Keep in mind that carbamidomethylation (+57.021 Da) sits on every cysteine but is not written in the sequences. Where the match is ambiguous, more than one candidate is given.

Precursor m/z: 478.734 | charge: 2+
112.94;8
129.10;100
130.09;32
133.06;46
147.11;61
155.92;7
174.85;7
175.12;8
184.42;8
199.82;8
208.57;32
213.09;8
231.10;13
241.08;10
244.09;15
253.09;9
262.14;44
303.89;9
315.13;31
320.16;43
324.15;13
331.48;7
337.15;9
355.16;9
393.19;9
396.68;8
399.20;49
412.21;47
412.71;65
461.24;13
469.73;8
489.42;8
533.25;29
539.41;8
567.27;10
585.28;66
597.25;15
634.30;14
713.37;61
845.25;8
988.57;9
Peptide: DQKWHDK
How sure: 98%
PTMs: none
Elemental formula: C42H61N13O13
Calculated monoisotopic mass: 955.4512 Da
Explained intensity: 61%
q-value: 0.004
Protein: Small ribosomal subunit protein uS12 (RPS23, P62266)
Identified fragments: 129.10 = y1-H2O; 130.09 = y1-NH3; 147.11 = y1; 244.09 = b2; 253.09 = internal HD; 262.14 = y2; 324.15 = internal WH; 355.16 = b3-NH3; 399.20 = y3; 412.21 = y6-H2O^2; 412.71 = y6-NH3^2; 469.73 = precursor-H2O^2; 567.27 = y4-H2O; 585.28 = y4; 713.37 = y5

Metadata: Material from Homo sapiens was analysed. Sample details: material: right atrium biopsy; clinical group: mitral valve regurgitation; fraction: 6. The digestion used trypsin. Setup: Q Exactive, HCD.